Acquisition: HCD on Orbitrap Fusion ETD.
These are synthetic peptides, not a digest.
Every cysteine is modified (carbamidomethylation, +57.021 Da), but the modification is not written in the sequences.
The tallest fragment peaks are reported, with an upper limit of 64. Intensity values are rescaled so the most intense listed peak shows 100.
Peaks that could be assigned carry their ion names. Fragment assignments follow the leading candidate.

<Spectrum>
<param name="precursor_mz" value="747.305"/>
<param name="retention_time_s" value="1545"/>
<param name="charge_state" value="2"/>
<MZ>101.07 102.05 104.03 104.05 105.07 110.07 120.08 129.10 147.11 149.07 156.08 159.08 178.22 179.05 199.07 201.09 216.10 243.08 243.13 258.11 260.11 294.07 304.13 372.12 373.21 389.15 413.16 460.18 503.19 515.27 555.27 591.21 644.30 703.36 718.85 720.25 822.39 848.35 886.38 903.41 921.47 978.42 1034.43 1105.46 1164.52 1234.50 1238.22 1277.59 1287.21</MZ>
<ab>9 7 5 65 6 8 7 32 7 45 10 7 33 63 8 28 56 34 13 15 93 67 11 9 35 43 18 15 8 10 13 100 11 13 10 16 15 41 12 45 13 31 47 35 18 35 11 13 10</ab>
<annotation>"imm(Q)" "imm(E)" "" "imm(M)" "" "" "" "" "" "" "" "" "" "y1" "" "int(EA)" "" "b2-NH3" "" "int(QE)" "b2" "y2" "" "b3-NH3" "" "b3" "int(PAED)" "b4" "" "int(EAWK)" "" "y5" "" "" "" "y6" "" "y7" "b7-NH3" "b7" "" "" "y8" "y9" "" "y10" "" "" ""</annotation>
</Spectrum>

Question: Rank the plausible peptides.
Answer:
#1 MQEAWKEPAEDC: confident